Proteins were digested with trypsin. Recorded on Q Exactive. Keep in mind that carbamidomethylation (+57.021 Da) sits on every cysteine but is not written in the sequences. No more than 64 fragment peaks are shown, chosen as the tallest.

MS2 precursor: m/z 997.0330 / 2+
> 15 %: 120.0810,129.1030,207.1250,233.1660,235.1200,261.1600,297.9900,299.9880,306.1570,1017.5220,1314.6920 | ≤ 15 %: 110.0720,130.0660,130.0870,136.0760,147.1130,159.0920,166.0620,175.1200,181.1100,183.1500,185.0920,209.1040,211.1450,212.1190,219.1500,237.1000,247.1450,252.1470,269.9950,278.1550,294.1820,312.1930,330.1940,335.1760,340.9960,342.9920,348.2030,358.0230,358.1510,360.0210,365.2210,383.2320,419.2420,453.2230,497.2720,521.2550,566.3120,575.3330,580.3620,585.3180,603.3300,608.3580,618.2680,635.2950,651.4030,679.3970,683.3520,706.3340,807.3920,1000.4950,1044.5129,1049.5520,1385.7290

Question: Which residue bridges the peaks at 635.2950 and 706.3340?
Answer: The gap comes to 71.0390. The residue that fits is alanine (A), residue mass 71.0371.

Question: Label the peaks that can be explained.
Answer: 110.0720 immonium H, 120.0810 immonium F, 129.1030 y1-H2O, 130.0870 y1-NH3, 147.1130 y1, 159.0920 immonium W, 233.1660 a2, 261.1600 b2, 278.1550 y2, 294.1820 int(PIT-H2O), 306.1570 int(PHA), 312.1930 int(PIT), 335.1760 y3, 348.2030 int(LPH), 358.1510 int(NWG), 383.2320 int(PITA), 419.2420 int(LPHA), 497.2720 int(PITAN), 521.2550 y4, 580.3620 a5, 603.3300 int(PHAPSI), 608.3580 b5, 618.2680 y5-NH3, 635.2950 y5, 651.4030 a6, 679.3970 b6, 683.3520 int(PITANW), 706.3340 y6, 807.3920 y7, 1000.4950 y9-NH3, 1017.5220 y9, 1314.6920 y12, 1385.7290 y13

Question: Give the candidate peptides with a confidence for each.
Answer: FILPHAPSIPITANWGMK
Assignment confidence: 0.90

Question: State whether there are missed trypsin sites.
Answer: None present.

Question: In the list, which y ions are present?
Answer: y1, y2, y3, y4, y5, y6, y7, y9, y12 and y13.

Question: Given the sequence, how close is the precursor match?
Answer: m/z calculated: 997.0400. Resulting error: -7.1 ppm.

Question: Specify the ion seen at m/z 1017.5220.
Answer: m/z 1017.5220 is due to y9, that is, the last 9 residues (PITANWGMK), charge 1+.